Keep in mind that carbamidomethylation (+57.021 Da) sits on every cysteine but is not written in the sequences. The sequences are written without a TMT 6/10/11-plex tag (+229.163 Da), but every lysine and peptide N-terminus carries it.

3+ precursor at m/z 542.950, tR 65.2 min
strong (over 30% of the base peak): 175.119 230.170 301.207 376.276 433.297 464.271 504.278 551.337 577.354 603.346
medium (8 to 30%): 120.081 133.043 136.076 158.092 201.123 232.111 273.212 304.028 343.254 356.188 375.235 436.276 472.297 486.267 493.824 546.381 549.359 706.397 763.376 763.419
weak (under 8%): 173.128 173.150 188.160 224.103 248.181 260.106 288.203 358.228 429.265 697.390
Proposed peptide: AYLEGTCVESLR [99%]
PTMs: only the fixed ones
Elemental formula: C67[13C]4H116N17[15N]O23S
Calculated mass: 1625.8286 Da
Cleavages seen: 11 of 11
Protein match: MHC class I heavy chain (H2-D1, Q95457)
Protein positions: 182-193
Species: Mus musculus
Measured neutral mass: 1625.828 Da
Stretches of unproven order: none
Explained peaks:
230.170	intact tag
464.271	b2
301.207	b1
504.278	y4
175.119	y1
577.354	b3
603.346	y5
375.235	y3
706.397	b4
133.043	imm C(cam)
158.092	y1-NH3
549.359	a3
136.076	imm Y
232.111	CV-CO internal
763.376	y6
436.276	a2
273.212	a1
763.419	b5
486.267	y4-H2O
201.123	SL internal
173.128	SL-CO internal
288.203	y2
260.106	CV internal

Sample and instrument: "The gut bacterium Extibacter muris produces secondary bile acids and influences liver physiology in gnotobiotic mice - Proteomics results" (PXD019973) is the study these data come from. The sample under study is from Mus musculus. Mice were colonized from birth with the minimal microbiota Oligo-MM with or without Extibacter muris and fed a low-fat or high-fat diet for eight weeks. Liver proteomes were measured by TMT-labelled untargeted proteomics to assess the effect of E. muris colonization. The sample: material: liver. Protease: trypsin. Measurements were performed with Q Exactive HF as the instrument.